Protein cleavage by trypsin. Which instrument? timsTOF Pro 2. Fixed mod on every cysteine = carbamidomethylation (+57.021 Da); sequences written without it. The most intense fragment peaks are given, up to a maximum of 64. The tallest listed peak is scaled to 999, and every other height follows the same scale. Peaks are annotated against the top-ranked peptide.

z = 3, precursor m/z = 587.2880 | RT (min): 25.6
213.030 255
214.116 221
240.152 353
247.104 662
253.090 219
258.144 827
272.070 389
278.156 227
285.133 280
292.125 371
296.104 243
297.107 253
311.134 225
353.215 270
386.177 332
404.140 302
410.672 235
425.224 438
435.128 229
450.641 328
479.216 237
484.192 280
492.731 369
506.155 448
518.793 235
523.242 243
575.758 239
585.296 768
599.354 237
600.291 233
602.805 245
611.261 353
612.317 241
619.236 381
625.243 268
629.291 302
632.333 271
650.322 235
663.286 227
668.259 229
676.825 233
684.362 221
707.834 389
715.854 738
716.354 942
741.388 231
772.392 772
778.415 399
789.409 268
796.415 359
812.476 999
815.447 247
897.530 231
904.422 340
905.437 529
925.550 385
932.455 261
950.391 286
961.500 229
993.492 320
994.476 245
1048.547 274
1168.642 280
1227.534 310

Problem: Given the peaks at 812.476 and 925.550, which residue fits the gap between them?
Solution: The residue mass of leucine or isoleucine (L/I) is 113.084, which matches the gap of 113.074.

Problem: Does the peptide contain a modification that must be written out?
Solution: Yes, as follows: oxidation on M5.

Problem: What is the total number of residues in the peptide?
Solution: Number of residues: 14.

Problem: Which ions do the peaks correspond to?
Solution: 258.14 y2-NH3, 506.16 internal DM(+15.99)NE, 518.79 y8-H2O(2+), 585.30 y4, 684.36 y5, 715.85 y11(2+), 716.35 y11(2+) isotope, 772.39 y12(2+), 812.48 y6, 925.55 y7, 1168.64 y9

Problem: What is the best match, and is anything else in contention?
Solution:
* SEIDM(+15.99)NEIKVFYQK | confident